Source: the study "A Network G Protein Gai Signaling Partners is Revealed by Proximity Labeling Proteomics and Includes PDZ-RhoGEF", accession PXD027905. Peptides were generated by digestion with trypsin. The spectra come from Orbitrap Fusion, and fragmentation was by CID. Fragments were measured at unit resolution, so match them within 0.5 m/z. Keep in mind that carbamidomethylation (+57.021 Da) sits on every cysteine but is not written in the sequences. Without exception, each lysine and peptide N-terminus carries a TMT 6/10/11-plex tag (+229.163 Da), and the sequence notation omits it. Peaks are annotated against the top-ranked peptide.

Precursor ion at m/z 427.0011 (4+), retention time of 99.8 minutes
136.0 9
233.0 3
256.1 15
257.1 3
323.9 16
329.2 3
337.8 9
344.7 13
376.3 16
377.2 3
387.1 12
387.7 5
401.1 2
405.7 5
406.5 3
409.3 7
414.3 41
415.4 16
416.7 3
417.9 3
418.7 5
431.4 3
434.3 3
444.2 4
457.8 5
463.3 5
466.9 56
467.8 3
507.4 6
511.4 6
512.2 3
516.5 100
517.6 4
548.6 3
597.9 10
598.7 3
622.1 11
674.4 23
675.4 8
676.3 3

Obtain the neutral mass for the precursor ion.
The value is 1703.975 Da, the product of (m/z − 1.00728) and 4.

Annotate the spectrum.
- y7²⁺, 516.5
- y6²⁺, 466.9
- b2, 414.3
- b4, 674.4
- b2 isotope, 415.4
- y1, 376.3
- b3²⁺, 256.1
- y7³⁺, 344.7
- b5²⁺, 387.1
- b9²⁺, 622.1
- y8²⁺, 597.9
- imm. Y, 136.0
- b4²⁺, 337.8
- b4 isotope, 675.4
- b3, 511.4
- y2, 463.3
- y1 isotope, 377.2

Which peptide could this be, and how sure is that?
IAPYVAHNFSK
Confidence in the match: 0.99
Close rivals: none

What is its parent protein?
Pyruvate carboxylase, mitochondrial (PC, P11498), residues 590 to 600.